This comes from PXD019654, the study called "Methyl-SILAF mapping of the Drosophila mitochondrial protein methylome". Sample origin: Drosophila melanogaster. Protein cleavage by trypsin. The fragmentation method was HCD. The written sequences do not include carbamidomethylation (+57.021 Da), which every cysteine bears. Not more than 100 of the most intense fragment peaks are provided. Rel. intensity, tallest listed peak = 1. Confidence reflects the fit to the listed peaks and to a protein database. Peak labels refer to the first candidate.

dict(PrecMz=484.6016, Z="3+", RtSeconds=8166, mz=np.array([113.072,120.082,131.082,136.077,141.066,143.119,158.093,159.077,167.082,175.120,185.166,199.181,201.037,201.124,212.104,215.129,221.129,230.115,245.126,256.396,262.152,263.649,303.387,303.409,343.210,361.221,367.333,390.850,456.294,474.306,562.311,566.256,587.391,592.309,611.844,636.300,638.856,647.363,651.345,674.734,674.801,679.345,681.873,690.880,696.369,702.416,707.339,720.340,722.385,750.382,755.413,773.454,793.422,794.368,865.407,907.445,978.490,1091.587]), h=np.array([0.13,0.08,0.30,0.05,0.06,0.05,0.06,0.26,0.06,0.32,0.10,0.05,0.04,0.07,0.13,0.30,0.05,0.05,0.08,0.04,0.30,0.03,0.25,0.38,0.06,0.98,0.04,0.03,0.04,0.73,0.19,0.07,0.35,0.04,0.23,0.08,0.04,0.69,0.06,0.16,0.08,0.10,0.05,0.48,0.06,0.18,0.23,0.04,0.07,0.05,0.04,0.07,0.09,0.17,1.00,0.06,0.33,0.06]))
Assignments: none
Rank 1: no reliable match
Precursor neutral mass: 1450.783 Da